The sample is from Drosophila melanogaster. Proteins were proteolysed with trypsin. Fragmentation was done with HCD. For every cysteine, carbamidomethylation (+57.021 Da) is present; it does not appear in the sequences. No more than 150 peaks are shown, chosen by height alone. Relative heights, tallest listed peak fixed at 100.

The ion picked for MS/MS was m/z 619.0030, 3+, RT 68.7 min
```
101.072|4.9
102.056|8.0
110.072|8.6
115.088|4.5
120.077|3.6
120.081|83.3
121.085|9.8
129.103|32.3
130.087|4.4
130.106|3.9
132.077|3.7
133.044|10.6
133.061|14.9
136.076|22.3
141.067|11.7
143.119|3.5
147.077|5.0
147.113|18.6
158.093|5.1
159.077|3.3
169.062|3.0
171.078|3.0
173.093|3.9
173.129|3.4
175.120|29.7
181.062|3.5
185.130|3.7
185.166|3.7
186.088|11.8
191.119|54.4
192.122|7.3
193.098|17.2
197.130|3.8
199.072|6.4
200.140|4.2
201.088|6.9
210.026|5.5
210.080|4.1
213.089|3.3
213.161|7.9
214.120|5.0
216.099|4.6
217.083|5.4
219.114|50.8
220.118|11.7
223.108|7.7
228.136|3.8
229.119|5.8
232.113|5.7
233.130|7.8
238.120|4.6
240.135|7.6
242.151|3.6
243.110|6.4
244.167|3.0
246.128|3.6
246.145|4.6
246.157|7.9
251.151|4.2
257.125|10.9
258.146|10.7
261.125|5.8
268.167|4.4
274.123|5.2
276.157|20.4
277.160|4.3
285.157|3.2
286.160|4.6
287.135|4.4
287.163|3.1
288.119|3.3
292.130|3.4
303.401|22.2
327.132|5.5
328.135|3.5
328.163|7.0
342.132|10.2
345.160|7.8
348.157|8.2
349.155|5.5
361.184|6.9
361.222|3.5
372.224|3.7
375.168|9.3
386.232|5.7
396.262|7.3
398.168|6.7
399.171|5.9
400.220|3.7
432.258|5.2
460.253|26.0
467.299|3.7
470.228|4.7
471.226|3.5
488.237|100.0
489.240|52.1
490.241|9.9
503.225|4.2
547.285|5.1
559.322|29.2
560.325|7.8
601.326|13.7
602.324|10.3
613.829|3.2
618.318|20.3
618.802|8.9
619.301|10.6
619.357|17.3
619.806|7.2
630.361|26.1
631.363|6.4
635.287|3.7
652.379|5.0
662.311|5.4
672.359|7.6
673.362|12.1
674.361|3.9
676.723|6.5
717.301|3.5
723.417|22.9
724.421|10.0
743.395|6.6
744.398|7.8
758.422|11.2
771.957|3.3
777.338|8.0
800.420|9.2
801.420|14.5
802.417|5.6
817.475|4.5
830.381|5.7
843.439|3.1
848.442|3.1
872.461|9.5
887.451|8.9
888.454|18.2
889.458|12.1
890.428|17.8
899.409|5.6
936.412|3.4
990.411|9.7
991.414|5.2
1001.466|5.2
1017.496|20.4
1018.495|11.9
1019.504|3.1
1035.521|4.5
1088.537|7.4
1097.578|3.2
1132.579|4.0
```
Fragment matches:
175.120  y1 +R
361.184  y3 +AD
460.253  y4 +V
559.322  y5 +V
630.361  y6 +A
758.422  y7 +Q
872.461  y8 +N
1035.521  y9 +Y
1132.579  y10 +P
186.088  b2 +AN
257.125  b3 +A
328.163  b4 +A
652.379  b7 +KPV
723.417  b8 +A
1097.578  b11 +PYN
169.062  b2-NH3
158.093  a2
268.167  int(PVA)
375.168  int(PYN)
396.262  int(AKPV)
503.225  int(PYNQ)
101.072  imm(Q)
136.076  imm(Y)
560.325  y5 13C
631.363  y6 13C
724.421  b8 13C
Peptide: ANAAKPVAPYNQAVVADR 99%
Formula: C81H131N25O25; Error: +6.7 ppm; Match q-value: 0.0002; From protein: RutC family protein UK114 (UK114, Q9V3W0); Taxon: Drosophila melanogaster; Neutral mass: 1853.987 Da; Termini: one end was not made by the enzyme; Order taken from the database: A1-N2, K5-V7, A16-D17